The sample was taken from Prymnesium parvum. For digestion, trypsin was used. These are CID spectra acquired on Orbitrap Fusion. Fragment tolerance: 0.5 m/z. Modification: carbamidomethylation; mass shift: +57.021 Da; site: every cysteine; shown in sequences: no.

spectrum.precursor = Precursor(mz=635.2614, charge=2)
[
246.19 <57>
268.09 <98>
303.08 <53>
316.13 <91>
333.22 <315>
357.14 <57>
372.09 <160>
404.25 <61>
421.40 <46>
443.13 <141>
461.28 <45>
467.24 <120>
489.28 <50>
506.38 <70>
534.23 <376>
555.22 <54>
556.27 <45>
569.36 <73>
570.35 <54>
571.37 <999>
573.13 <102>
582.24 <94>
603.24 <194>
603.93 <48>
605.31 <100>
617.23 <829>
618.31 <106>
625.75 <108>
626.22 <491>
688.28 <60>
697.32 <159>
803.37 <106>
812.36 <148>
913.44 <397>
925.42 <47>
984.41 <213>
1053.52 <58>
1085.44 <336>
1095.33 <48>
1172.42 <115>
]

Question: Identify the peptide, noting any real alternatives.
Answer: PSTATDDDYER
Confidence: secure, 99%

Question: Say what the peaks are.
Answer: 268.09 b3-H2O, 357.14 b4, 467.24 y3, 534.23 y9-H2O²⁺, 555.22 b6-H2O, 573.13 b6, 582.24 y4, 626.22 prec-H2O²⁺, 688.28 b7, 697.32 y5, 803.37 b8, 812.36 y6, 913.44 y7, 984.41 y8, 1085.44 y9, 1095.33 b10, 1172.42 y10